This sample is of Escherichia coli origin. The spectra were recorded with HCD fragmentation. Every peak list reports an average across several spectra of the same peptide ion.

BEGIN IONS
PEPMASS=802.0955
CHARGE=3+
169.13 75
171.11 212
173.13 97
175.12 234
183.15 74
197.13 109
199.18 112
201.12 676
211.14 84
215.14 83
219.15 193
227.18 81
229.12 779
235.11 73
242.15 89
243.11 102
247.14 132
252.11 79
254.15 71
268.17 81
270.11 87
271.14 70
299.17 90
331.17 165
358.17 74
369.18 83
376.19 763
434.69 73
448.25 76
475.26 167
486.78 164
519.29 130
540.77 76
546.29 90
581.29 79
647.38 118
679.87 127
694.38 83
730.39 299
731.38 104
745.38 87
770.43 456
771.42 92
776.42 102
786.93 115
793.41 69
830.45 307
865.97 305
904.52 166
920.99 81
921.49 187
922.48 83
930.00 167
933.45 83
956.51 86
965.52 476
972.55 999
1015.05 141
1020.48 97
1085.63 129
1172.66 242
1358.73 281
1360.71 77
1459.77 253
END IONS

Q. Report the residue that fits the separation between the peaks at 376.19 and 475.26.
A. Subtraction gives 99.07, which matches the residue mass of valine (V) (99.07).

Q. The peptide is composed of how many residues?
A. Peptide length = 23 residues.

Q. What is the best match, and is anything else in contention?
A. DLFVAQASLTGESLPVEKAATTR - 99%

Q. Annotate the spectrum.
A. internal PV-CO (169.13); internal VA (171.11); y1 (175.12); internal LP-CO (183.15); internal PV (197.13); a2 (201.12); internal LP (211.14); internal LT (215.14); internal FV-CO (219.15); b2 (229.12); internal FV (247.14); internal AQA (271.14); internal VAQ (299.17); b3-H2O (358.17); b3 (376.19); y4 (448.25); b4 (475.26); y9++ (486.78); y5 (519.29); b5 (546.29); y6 (647.38); y13++ (679.87); y14++ (730.39); b7 (745.38); y7 (776.42); y15++ (786.93); y16++ (830.45); y17++ (865.97); y18-H2O++ (920.99); y18-NH3++ (921.49); y18++ (930.00); y19-H2O++ (956.51); y19++ (965.52); y9 (972.55); y20++ (1015.05); y10 (1085.63); y11 (1172.66); y13 (1358.73); y14 (1459.77)

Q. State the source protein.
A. Magnesium-transporting ATPase, P-type 1 (mgtA, P0ABB8), residues 204 to 226.

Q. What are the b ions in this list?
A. b2, b3, b4, b5 and b7.